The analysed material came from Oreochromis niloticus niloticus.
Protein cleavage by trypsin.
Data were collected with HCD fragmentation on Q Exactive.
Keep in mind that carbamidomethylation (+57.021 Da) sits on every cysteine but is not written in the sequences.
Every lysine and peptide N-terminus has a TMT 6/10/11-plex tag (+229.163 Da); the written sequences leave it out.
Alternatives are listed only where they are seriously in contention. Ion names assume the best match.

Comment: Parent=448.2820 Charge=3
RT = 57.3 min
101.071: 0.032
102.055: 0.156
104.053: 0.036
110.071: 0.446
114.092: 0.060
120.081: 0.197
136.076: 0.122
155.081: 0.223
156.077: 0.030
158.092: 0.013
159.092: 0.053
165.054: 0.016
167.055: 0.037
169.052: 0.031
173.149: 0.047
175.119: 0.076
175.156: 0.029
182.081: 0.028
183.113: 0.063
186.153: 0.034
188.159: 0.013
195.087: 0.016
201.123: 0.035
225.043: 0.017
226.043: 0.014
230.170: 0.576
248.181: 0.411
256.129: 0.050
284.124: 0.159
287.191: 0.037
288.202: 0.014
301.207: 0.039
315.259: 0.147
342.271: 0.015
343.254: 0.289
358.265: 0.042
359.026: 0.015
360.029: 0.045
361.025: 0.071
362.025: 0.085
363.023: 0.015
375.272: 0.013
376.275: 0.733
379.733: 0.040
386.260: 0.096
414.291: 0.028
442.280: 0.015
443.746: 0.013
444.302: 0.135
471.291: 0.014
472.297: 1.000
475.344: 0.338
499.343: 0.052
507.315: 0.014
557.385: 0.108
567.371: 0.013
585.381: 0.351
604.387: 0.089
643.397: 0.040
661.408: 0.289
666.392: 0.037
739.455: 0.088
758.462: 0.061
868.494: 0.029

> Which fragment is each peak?
102.055 (imm. E), 155.081 (int(PG)), 230.170 (whole tag), 284.124 (int(PGE)), 315.259 (a1), 343.254 (b1), 358.265 (y1-H2O), 376.275 (y1), 379.733 (y5++), 442.280 (precursor-H2O+++), 444.302 (a2), 472.297 (b2), 475.344 (y2), 557.385 (a3), 567.371 (b3-H2O), 585.381 (b3), 604.387 (y3), 643.397 (y4-H2O), 661.408 (y4), 739.455 (b5), 758.462 (y5), 868.494 (b6)

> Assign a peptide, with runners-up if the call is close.
IEIPGEVK - 0.99

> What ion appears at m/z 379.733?
m/z 379.733 represents y5++, namely the last 5 residues (PGEVK), charge 2+.

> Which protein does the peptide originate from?
Retinal dehydrogenase 2 (S4UVT2), residues 6 to 13.

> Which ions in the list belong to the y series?
y1, y2, y3, y4 and y5.